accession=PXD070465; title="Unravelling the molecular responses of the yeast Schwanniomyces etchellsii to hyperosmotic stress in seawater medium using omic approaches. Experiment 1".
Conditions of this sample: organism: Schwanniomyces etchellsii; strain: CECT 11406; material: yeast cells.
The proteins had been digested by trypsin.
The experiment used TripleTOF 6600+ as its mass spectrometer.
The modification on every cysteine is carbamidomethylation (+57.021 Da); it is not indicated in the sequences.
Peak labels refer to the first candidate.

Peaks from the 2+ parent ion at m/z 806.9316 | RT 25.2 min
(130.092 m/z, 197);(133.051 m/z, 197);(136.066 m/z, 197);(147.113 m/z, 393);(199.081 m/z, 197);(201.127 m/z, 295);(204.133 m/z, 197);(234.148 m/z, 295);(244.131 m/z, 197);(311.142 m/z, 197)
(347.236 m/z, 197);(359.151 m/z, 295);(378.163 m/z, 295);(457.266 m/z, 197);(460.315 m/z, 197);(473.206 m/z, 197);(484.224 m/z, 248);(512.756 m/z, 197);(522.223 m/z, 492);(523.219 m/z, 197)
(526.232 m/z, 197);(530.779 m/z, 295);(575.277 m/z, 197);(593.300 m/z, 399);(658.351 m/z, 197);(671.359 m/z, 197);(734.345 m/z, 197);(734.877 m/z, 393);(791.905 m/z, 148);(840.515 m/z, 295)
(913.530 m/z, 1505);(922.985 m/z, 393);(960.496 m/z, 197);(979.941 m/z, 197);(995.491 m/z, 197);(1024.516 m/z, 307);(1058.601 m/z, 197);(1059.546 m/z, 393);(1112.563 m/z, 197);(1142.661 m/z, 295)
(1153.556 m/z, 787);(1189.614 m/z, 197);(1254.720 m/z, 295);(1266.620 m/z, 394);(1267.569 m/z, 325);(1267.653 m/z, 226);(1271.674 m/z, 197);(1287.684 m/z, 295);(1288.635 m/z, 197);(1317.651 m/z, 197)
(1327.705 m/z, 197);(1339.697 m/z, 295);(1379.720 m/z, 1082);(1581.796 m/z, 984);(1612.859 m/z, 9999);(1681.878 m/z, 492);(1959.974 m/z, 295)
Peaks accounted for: 147.113 y1, 234.148 y2, 460.315 y4, 512.756 b10++, 1024.516 b10, 1153.556 b11, 1266.620 b12, 1379.720 b13, 1612.859 p
Leading candidate: (pyro)-QAGVRVESVDELISK - 0.90
PTMs: cyclisation to pyroglutamate on the N-terminus
Molecular formula: C69H117N19O25
Monoisotopic mass: 1611.8468 Da
Explained intensity: 49%
Precursor neutral mass: 1611.849 Da